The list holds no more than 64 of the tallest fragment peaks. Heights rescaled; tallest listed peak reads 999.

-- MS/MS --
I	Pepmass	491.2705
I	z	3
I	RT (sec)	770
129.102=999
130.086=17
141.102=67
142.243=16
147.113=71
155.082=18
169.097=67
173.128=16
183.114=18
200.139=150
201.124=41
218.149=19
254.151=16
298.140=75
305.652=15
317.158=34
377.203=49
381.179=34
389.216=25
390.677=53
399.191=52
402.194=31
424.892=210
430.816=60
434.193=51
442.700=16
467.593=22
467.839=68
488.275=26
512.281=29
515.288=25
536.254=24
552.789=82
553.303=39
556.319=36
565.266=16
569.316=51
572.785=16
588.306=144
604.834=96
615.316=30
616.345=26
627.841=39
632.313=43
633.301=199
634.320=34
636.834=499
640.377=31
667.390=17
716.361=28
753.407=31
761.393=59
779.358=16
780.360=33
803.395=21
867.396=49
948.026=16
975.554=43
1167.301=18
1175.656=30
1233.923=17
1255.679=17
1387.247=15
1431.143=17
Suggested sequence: AKPAETLKPM[Oxidation]GNAK
Confidence in the match: 0.99
Modified residues: oxidation on M10 | Mass error: +2.2 ppm | Intensity explained: 68% | Bond coverage: 11 of 13 | Source protein: Myosin light chain kinase, smooth muscle (MYLK, Q15746) | Protein's organism: Homo sapiens | Precursor neutral mass: 1470.790 Da
Peak annotations: 147.113 is y(1), 218.149 is y(2), 389.216 is y(4), 536.254 is y(5), 633.301 is y(6), 317.158 is y(6) 2+, 761.393 is y(7), 488.275 is y(9) 2+, 552.789 is y(10) 2+, 588.306 is y(11) 2+, 636.834 is y(12) 2+, 424.892 is y(12) 3+, 467.593 is y(13) 3+, 200.139 is b(2), 627.841 is b(12) 2+, 129.102 is y(1)-H2O, 130.086 is y(1)-NH3, 201.124 is y(2)-NH3, 604.834 is y(12)-CH4SO 2+, 183.114 is b(2)-NH3, 298.140 is int. PAE

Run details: Sample: Homo sapiens. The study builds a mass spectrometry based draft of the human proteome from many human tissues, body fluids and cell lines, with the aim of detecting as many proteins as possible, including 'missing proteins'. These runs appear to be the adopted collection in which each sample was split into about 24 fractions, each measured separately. Precursors were fragmented using HCD.